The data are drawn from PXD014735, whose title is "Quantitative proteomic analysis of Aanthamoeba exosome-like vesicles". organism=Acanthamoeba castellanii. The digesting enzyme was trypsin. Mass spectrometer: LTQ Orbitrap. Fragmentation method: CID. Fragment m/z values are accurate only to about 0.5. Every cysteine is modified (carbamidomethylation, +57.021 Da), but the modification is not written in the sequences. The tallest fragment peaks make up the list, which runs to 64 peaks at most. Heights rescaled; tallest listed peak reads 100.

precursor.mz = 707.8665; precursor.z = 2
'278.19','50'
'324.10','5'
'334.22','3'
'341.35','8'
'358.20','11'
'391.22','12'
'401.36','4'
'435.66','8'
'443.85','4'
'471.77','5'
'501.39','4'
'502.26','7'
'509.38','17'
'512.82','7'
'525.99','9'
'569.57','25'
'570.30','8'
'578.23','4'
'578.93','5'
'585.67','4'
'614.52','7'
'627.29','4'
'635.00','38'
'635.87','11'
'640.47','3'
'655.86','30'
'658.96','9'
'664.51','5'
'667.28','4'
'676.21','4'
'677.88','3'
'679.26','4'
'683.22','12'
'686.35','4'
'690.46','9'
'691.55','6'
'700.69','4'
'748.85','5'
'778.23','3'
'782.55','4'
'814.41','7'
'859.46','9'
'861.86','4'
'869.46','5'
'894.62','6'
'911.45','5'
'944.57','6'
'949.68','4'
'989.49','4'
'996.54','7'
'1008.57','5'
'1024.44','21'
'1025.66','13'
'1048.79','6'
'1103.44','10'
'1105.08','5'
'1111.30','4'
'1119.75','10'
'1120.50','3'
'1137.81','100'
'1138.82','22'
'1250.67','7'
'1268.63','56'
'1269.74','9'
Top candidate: TPINQLDELIMQ
Estimated confidence: 50%
Other candidates: TPINQLDELLMQ [50%]
I/L variants: identical fragment masses.
Assignments (first sequence):
y2: 278.19
y3: 391.22
b6: 667.28
b7: 782.55
b8: 911.45
y8: 989.49
a9: 996.54
b9: 1024.44
y9: 1103.44
b10-H2O: 1119.75
b10-NH3: 1120.50
b10: 1137.81
b10 13C: 1138.82
b11-H2O: 1250.67
b11: 1268.63
b11 13C: 1269.74